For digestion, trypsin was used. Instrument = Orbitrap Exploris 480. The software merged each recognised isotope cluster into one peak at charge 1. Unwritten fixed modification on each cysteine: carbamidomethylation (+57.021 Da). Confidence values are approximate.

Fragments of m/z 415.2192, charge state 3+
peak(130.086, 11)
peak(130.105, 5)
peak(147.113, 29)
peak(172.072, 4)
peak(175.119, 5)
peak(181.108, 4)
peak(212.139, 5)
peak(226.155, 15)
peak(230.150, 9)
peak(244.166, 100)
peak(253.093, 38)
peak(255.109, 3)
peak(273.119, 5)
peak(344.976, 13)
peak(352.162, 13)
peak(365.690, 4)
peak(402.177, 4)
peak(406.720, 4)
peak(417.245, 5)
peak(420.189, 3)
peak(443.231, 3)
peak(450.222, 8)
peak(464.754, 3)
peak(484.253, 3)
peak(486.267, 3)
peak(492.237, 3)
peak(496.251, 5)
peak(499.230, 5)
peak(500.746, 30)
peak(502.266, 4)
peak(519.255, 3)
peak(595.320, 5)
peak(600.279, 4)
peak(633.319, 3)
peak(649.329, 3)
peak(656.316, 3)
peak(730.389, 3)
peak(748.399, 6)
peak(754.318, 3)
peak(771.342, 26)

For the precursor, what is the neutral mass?
1242.636 Da. Working: subtract the proton mass 1.00728 from the m/z, then multiply by 3.

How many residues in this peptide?
It contains 11 residues.

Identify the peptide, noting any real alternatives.
TKGNTFVHDPK (secure)

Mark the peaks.
130.086 y1-NH3, 147.113 y1, 172.072 internal GN, 212.139 b2-H2O, 226.155 y2-H2O, 230.150 b2, 244.166 y2, 253.093 internal HD, 255.109 internal GNT-H2O, 273.119 internal GNT, 352.162 internal VHD, 420.189 internal GNTF, 443.231 b8 2+, 484.253 b5-H2O, 492.237 b9-NH3 2+, 496.251 y4, 499.230 internal FVHD, 500.746 b9 2+, 502.266 b5, 595.320 y5, 649.329 b6, 730.389 b7-H2O, 748.399 b7